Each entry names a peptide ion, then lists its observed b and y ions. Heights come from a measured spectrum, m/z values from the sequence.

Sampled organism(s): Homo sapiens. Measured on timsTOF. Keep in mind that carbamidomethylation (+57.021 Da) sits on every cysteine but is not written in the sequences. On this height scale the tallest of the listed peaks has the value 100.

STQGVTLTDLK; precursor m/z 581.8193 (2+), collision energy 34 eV
476.27	60	y4
574.28	88	b6
589.36	100	y5
687.37	62	b7
690.40	86	y6
788.41	64	b8
789.47	26	y7
846.49	70	y8
974.55	77	y9

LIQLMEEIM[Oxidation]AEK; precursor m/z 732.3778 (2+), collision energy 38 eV
276.16	72	y2
347.19	68	y3
355.23	100	b3
468.32	53	b4
599.36	42	b5
607.31	69	y5
736.35	42	y6
865.40	47	y7
996.44	8	y8
1109.52	26	y9
1188.60	31	b10
1237.58	18	y10

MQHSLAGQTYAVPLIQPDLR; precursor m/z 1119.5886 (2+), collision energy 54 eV
288.20	75	y2
500.28	17	y4
597.28	67	b5
628.34	58	y5
668.32	74	b6
725.34	51	b7
741.43	51	y6
853.40	60	b8
951.56	100	y8
1050.63	30	y9
1121.67	15	y10
1188.55	48	b11
1287.61	32	b12